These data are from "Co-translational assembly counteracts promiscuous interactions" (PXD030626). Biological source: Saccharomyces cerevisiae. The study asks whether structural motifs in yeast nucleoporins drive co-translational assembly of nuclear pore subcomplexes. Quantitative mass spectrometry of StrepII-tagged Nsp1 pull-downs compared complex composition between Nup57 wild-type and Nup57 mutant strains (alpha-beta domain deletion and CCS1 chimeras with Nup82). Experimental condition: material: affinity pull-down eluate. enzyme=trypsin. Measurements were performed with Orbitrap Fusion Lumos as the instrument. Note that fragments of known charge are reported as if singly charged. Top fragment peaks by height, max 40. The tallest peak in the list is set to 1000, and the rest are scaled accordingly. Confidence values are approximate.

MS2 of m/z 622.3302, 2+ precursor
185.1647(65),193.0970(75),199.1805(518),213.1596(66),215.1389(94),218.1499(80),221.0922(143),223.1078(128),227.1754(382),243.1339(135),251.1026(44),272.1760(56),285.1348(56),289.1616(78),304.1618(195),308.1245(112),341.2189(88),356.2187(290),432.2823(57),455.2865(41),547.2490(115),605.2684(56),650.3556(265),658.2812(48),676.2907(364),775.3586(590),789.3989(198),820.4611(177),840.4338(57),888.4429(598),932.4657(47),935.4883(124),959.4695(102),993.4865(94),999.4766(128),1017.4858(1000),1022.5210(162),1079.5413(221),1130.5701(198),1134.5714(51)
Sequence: ILEIVEQDER
Estimated confidence: confident
Modifications: none
Precursor error: +0.2 ppm
Explained intensity: 66%
Bonds covered: 7 of 9
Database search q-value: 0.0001
From protein: Cleavage factor two protein 2 (CFT2, Q12102)
Location: 380-389
Taxon: Saccharomyces cerevisiae
Assigned peaks:
185.1647,int(IV-CO)
199.1805,a2
213.1596,int(IV)
215.1389,int(LE-CO)
227.1754,b2
243.1339,int(LE)
304.1618,y2
356.2187,b3
455.2865,int(LEIV)
547.2490,y4
658.2812,y5-H2O
676.2907,y5
775.3586,y6
888.4429,y7
999.4766,y8-H2O
1017.4858,y8
1130.5701,y9